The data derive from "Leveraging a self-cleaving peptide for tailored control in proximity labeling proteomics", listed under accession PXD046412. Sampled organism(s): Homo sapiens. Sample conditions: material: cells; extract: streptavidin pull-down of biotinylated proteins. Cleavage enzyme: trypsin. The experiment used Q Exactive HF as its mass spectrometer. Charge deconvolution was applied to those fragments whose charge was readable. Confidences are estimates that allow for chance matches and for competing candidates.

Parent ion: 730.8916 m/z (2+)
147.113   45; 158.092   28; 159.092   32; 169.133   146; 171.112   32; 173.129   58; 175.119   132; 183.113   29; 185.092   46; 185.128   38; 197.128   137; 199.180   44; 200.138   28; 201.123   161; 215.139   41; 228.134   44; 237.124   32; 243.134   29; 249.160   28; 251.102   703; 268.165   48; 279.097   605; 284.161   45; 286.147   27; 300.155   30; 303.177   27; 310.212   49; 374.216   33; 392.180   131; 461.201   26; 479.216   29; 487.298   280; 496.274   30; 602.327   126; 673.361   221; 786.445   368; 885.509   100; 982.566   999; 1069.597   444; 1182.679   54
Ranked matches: {"DYLSPVLADLAQR": 0.99}
Modified residues: none; Chemical formula: C65H105N17O21; Theoretical neutral mass: 1459.7671 Da; Precursor error: +1.1 ppm; Intensity explained: 93%; Cleavages seen: 11 of 12; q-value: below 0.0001; Source protein: Ribosome-releasing factor 2, mitochondrial (GFM2, Q969S9); Protein positions: 699-711; Organism: Homo sapiens; Observed mass: 1459.769 Da; Order taken from the database: D1-Y2
Fragment matches: 175.12 is y1+ | 303.18 is y2+ | 374.22 is y3+ | 487.30 is y4+ | 602.33 is y5+ | 673.36 is y6+ | 786.45 is y7+ | 885.51 is y8+ | 982.57 is y9+ | 1069.60 is y10+ | 1182.68 is y11+ | 279.10 is b2+ | 392.18 is b3+ | 479.22 is b4+ | 158.09 is y1-NH3+ | 286.15 is y2-NH3+ | 461.20 is b4-H2O+ | 251.10 is a2+ | 169.13 is int PV-CO | 173.13 is int LS-CO | 183.11 is int LS-H2O | 185.09 is int SP | 185.13 is int LA | 197.13 is int PV | 201.12 is int LS | 284.16 is int SPV | 300.16 is int LAD | 310.21 is int PVL | 496.27 is int PVLAD